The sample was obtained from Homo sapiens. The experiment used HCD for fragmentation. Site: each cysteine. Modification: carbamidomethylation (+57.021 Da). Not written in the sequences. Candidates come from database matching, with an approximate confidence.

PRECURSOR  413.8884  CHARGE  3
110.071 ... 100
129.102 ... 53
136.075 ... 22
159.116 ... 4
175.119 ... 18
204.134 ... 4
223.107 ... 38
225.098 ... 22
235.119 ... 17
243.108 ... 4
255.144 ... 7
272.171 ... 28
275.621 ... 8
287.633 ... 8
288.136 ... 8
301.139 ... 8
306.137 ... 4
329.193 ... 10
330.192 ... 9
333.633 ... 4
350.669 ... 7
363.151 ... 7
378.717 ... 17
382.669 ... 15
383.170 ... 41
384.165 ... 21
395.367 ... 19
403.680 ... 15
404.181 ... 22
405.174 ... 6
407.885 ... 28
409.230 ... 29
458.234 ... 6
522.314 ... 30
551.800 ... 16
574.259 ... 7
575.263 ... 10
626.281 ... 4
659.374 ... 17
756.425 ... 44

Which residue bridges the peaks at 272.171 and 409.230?
Between the peaks lies a gap of 137.059, matching histidine (H), for which the residue mass is 137.059.

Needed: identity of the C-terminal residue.
Arginine (R)

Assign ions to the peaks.
110.071 H immonium | 756.425 y6 | 522.314 y4 | 409.230 y3 | 272.171 y2 | 407.885 p-H2O+++ | 225.098 b2 | 175.119 y1 | 378.717 y6++ | 235.119 internal PH | 659.374 y5 | 551.800 y9++ | 330.192 y5++ | 255.144 y2-NH3 | 350.669 b6-H2O++

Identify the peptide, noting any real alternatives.
1) HSMKPHLHPR (confident, 99%)

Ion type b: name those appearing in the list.
b2.

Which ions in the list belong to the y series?
y1, y2, y3, y4, y5, y6 and y9.

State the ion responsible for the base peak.
The ion at m/z 110.071 is H immonium, corresponding to the immonium ion of histidine.

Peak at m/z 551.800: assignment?
m/z 551.800 is labelled y9++, which refers to the last 9 residues (SMKPHLHPR), charge 2+.